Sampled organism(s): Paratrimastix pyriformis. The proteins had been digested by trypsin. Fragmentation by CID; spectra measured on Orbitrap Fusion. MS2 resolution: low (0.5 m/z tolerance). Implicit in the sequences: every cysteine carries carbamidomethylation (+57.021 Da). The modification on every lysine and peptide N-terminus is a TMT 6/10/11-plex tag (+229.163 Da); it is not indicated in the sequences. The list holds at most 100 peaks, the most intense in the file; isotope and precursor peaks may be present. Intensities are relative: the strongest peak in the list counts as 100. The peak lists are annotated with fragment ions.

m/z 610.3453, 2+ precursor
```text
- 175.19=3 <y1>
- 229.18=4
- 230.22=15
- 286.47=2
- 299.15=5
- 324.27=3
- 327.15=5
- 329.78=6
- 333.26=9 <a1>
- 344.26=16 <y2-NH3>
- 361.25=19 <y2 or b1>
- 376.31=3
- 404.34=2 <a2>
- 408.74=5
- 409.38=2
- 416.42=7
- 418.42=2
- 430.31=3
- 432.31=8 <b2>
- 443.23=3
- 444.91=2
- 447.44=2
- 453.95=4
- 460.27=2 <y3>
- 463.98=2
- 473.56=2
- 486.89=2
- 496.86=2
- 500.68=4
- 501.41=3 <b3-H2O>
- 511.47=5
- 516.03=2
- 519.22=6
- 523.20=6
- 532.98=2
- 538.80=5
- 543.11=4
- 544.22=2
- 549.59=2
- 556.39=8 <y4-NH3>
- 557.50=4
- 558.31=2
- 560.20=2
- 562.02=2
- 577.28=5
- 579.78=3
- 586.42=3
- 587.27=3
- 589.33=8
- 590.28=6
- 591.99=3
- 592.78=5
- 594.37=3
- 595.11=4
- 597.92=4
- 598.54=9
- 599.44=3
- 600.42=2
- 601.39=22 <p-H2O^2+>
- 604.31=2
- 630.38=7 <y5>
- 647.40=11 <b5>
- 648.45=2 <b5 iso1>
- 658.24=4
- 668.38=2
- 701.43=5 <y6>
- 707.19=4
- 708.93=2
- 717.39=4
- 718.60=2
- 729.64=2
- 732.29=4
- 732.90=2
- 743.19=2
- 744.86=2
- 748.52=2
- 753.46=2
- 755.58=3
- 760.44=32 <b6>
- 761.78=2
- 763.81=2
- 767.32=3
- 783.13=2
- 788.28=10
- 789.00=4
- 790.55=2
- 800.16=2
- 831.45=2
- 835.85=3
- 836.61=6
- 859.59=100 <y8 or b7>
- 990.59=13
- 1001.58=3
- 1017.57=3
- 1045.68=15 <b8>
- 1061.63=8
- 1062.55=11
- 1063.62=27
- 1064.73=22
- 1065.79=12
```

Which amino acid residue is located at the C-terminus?
Arginine, written R.

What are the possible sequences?
MASAGLVWR, probability 99%